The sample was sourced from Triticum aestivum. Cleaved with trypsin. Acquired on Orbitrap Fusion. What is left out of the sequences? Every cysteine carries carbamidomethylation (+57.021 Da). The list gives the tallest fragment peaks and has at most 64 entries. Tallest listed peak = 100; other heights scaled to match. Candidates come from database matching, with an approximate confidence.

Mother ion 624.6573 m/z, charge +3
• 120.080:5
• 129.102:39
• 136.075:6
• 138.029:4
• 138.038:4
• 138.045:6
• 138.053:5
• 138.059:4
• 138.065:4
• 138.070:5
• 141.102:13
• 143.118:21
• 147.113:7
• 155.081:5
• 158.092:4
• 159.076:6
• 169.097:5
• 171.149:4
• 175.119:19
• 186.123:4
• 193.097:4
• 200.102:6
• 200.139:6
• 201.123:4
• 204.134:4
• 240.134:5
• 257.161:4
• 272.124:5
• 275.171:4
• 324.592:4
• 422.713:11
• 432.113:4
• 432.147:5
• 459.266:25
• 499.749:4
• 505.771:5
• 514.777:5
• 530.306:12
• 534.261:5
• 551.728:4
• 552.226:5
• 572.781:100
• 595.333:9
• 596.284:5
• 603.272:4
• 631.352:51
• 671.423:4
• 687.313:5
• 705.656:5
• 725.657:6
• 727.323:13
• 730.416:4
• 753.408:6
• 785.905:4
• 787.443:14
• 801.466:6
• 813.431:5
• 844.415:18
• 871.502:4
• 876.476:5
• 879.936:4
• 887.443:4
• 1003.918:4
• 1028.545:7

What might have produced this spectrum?
#1 VM(+15.99)LRPACPGSGVTAGGAVR: high

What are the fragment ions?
{"175.12": "y(1)", "459.27": "y(5)", "530.31": "y(6)", "631.35": "y(7)", "730.42": "y(8)", "787.44": "y(9)", "1028.55": "y(12)", "514.78": "y(12)^2", "813.43": "y(17)^2", "844.42": "b(7)", "422.71": "b(7)^2", "499.75": "b(9)^2", "158.09": "y(1)-NH3", "257.16": "y(2)-NH3", "505.77": "y(12)-H2O^2", "595.33": "b(5)-H2O", "534.26": "b(10)-H2O^2"}